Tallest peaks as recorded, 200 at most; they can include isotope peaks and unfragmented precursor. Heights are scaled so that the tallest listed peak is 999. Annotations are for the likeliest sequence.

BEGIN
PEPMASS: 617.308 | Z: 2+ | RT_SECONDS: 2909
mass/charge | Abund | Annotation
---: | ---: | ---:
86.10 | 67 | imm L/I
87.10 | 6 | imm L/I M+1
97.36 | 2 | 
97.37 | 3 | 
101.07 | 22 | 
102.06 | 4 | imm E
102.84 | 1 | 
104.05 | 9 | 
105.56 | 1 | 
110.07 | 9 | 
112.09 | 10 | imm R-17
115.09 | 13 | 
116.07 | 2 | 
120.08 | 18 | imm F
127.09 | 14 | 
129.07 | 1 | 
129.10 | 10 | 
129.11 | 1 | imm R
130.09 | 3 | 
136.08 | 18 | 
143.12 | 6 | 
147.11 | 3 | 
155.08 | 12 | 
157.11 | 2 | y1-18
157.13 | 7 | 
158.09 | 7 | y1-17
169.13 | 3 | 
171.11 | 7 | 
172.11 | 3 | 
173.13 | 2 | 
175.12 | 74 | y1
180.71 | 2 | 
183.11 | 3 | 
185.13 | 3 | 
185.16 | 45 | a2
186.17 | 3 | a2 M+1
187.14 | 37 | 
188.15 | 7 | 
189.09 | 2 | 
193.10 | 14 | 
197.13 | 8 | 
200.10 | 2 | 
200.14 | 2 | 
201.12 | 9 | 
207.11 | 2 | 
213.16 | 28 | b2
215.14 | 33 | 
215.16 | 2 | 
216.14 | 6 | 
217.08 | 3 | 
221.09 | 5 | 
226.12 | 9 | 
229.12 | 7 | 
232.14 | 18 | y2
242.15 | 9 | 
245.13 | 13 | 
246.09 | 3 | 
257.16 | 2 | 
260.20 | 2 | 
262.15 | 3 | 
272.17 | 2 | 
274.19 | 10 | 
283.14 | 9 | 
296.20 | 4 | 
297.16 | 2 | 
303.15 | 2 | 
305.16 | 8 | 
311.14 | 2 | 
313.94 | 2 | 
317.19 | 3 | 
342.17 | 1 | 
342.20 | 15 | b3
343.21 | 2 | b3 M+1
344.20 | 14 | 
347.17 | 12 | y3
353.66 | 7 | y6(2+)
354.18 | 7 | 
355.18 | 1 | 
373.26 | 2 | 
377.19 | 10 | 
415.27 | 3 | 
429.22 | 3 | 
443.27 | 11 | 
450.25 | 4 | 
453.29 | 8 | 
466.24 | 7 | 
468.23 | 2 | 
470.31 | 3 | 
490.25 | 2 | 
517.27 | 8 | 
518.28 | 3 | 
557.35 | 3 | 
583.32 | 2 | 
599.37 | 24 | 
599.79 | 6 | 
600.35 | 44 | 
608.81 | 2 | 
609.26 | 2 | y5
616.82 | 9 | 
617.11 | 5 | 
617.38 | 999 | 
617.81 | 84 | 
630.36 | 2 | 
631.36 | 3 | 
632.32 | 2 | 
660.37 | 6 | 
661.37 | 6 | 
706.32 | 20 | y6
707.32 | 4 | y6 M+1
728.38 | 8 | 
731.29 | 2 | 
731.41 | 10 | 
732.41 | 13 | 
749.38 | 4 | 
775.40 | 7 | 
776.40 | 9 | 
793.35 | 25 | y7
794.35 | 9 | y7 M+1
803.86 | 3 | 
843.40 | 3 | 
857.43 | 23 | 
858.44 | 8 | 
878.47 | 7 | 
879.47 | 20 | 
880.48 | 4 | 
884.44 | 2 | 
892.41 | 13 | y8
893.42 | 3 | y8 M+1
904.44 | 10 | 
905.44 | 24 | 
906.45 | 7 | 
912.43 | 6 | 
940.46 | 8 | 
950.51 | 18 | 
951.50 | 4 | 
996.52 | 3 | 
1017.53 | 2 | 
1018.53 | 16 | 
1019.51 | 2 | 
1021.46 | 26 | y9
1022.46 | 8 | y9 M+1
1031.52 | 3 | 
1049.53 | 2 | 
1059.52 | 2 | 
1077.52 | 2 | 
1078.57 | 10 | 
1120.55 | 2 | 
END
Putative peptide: LVEVSPFDN(+0.98)GR (prob. 0.99)
Modified residues: deamidation on N9
Elemental formula: C54H84N14O19
Calculated mass: 1232.6037 Da
Intensity explained: 18%
Bonds covered: 8 of 10
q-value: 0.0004
From protein: Aminotransferase (Pden_3984, A1B956)
Protein's organism: Paracoccus denitrificans
Residues the ladder does not order: L1-V2, F7-D8

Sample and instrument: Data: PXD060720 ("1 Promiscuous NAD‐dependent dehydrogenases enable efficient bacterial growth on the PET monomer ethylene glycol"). Sample from Paracoccus denitrificans SD1. Sample details: material: cells. The digestion used trypsin. Precursors were fragmented using HCD; instrument: Orbitrap Exploris 480.